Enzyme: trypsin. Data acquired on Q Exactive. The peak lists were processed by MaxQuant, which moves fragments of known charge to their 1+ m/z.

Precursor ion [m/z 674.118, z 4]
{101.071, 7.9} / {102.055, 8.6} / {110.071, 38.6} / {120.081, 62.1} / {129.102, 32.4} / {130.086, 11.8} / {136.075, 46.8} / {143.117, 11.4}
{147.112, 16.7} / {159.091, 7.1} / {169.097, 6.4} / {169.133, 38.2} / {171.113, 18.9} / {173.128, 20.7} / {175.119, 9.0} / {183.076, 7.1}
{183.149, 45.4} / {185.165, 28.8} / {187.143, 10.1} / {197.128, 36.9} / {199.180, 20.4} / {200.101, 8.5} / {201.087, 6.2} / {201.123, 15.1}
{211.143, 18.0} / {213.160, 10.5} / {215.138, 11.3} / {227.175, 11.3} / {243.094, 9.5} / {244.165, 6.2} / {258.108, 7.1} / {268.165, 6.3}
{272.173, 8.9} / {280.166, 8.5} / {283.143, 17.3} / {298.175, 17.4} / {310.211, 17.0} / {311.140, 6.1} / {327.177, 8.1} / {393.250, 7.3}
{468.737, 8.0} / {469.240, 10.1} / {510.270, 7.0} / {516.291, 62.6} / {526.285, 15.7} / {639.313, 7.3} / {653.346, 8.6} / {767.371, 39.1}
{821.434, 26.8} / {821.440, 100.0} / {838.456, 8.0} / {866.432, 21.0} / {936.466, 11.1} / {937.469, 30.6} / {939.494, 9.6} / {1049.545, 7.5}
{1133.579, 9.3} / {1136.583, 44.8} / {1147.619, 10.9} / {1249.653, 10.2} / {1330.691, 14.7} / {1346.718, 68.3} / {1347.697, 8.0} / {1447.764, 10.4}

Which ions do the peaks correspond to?
y1 175.119
y2 272.173
y4 516.291
y5 653.346
y5²⁺ 327.177
y7 821.440
y8 936.466
y8²⁺ 468.737
y9 1049.545
y10 1136.583
y11 1249.653
y12 1346.718
y13 1447.764
b4 510.270
b5 639.313
b6 767.371
b7 866.432
b8 937.469
b8²⁺ 469.240
b10 1133.579
b12-NH3 1330.691
int(VA-CO) 143.117
int(AP) 169.097
int(PV-CO) 169.133
int(VA) 171.113
int(IS-CO) 173.128
int(AE-H2O) 183.076
int(PI-CO) 183.149
int(VL-CO) 185.165
int(LT-CO) 187.143
int(PV) 197.128
int(AE) 201.087
int(IS) 201.123
int(PI) 211.143
int(VL) 213.160
int(LT) 215.138
int(EQ) 258.108
int(VAP) 268.165
int(PIS-H2O) 280.166
int(YF-CO) 283.143
int(PIS) 298.175
int(PVL) 310.211
int(YF) 311.140
int(PISID) 526.285
immonium Q 101.071
immonium E 102.055
immonium H 110.071
immonium F 120.081
immonium Y 136.075

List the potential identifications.
KYFAEQVAPVLTPISIDPAHPFPR
Confidence in the match: 0.99